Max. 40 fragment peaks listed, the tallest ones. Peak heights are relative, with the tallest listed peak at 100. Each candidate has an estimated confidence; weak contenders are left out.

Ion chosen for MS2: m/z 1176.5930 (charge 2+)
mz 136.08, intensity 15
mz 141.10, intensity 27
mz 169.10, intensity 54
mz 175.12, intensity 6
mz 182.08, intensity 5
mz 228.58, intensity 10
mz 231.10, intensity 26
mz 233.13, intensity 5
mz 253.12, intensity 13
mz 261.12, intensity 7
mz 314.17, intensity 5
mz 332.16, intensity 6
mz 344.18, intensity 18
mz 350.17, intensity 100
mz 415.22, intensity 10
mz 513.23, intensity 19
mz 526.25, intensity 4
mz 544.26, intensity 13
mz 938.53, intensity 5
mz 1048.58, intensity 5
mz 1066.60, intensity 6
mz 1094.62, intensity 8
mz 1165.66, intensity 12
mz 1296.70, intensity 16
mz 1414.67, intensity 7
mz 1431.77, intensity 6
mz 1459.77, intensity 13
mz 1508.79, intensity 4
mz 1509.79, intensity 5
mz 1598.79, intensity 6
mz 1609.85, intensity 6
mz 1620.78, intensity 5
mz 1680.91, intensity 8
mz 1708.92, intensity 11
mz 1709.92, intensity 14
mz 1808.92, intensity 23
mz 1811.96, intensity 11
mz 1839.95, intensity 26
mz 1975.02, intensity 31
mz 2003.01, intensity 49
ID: TELAEPIAIRPTSETVMYPAY
Probability: 0.99
Alternative assignments: none in contention
Molecular formula: C106H166N24O34S | Share of listed intensity explained: 87% | Backbone bonds with an ion: 14 of 20 | Source protein: Bifunctional glutamate/proline--tRNA ligase (EPRS1, P07814) | Measured neutral mass: 2351.171 Da | Cleavage: one end was not made by the enzyme
What each peak is:
mz 136.08, intensity 15, ann Imm-Y
mz 141.10, intensity 27, ann PA-CO internal
mz 169.10, intensity 54, ann PA internal
mz 175.12, intensity 6, ann ?
mz 182.08, intensity 5, ann y1
mz 228.58, intensity 10, ann ?
mz 231.10, intensity 26, ann b2
mz 233.13, intensity 5, ann YP-CO internal
mz 253.12, intensity 13, ann y2
mz 261.12, intensity 7, ann YP internal
mz 314.17, intensity 5, ann ELA internal
mz 332.16, intensity 6, ann y3-H2O
mz 344.18, intensity 18, ann b3
mz 350.17, intensity 100, ann y3
mz 415.22, intensity 10, ann b4
mz 513.23, intensity 19, ann y4
mz 526.25, intensity 4, ann b5-H2O
mz 544.26, intensity 13, ann b5
mz 938.53, intensity 5, ann ?
mz 1048.58, intensity 5, ann ?
mz 1066.60, intensity 6, ann ?
mz 1094.62, intensity 8, ann b10
mz 1165.66, intensity 12, ann ?
mz 1296.70, intensity 16, ann ?
mz 1414.67, intensity 7, ann y12
mz 1431.77, intensity 6, ann ?
mz 1459.77, intensity 13, ann ?
mz 1508.79, intensity 4, ann b14
mz 1509.79, intensity 5, ann b14 M+1
mz 1598.79, intensity 6, ann y14
mz 1609.85, intensity 6, ann b15
mz 1620.78, intensity 5, ann ?
mz 1680.91, intensity 8, ann a16
mz 1708.92, intensity 11, ann b16
mz 1709.92, intensity 14, ann b16 M+1
mz 1808.92, intensity 23, ann y16
mz 1811.96, intensity 11, ann a17
mz 1839.95, intensity 26, ann b17
mz 1975.02, intensity 31, ann a18
mz 2003.01, intensity 49, ann b18

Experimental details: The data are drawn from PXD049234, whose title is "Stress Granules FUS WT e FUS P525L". In terms of species, the sample is from Homo sapiens. Experimental condition: material: stress granule immunoprecipitate; genotype: FUS wild type; treatment: anti-GFP pull-down (GFP-G3BP1); stress: sodium arsenite 0.5 mM. The peptides come from proteins digested with trypsin. Fragmentation by HCD; spectra measured on Orbitrap Exploris 480.